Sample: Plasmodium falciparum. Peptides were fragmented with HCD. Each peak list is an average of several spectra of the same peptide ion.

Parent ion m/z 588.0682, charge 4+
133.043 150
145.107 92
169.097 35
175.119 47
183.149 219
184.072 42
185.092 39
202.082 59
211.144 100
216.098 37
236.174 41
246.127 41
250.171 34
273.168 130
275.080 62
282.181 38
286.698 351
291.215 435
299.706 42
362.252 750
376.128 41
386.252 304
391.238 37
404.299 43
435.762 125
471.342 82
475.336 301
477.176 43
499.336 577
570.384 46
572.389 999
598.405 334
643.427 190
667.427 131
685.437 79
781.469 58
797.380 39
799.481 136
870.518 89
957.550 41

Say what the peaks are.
{"133.043": "imm(C(cam))", "145.107": "tag ion", "169.097": "int(AP)", "183.149": "int(PL-CO)", "184.072": "int(SN-H2O)", "202.082": "int(SN)", "211.144": "int(PL)", "216.098": "int(TN)", "273.168": "b1", "275.080": "int(NC(+57.02))", "282.181": "int(LAP)", "286.698": "y4^2", "291.215": "y1", "362.252": "y2", "376.128": "int(TNC(+57.02))", "386.252": "b2", "471.342": "a3", "475.336": "y3", "477.176": "int(C(+57.02)TTN)", "499.336": "b3", "572.389": "y4", "598.405": "b4", "643.427": "y5", "667.427": "b5-H2O", "685.437": "b5", "781.469": "b6-H2O", "799.481": "b6", "870.518": "b7", "957.550": "b8"}

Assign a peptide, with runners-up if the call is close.
#1 (+144.10)-QLIVSNASC(+57.02)TTNC(+57.02)LAPLAK(+144.10)	confident, 99%

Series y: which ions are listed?
y1, y2, y3, y4 and y5.